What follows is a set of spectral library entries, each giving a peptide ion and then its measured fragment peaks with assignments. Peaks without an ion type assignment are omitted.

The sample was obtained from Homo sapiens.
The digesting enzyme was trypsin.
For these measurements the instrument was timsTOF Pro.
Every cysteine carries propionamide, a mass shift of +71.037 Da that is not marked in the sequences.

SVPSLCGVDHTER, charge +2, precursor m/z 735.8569
mz 298.177 abund 2.6 <internal-PSL>
mz 444.228 abund 2.2 <internal-LCGV>
mz 472.225 abund 3.2 <internal-PSLC>
mz 542.269 abund 11.0 <y(4)>
mz 585.269 abund 1.5 <y(10)-H2O^2>
mz 594.281 abund 5.3 <y(10)^2>
mz 628.315 abund 1.9 <internal-PSLCGV>
mz 634.298 abund 1.9 <y(11)-NH3^2>
mz 657.292 abund 9.0 <y(5)>
mz 658.318 abund 1.8 <b(6)>
mz 756.370 abund 2.1 <y(6)>
mz 813.385 abund 23.4 <y(7)>
mz 987.427 abund 18.4 <y(8)>
mz 1100.514 abund 22.9 <y(9)>
mz 1187.549 abund 6.3 <y(10)>
mz 1284.602 abund 100.0 <y(11)>
mz 1470.706 abund 11.3 <parent>
ID confidence: almost certain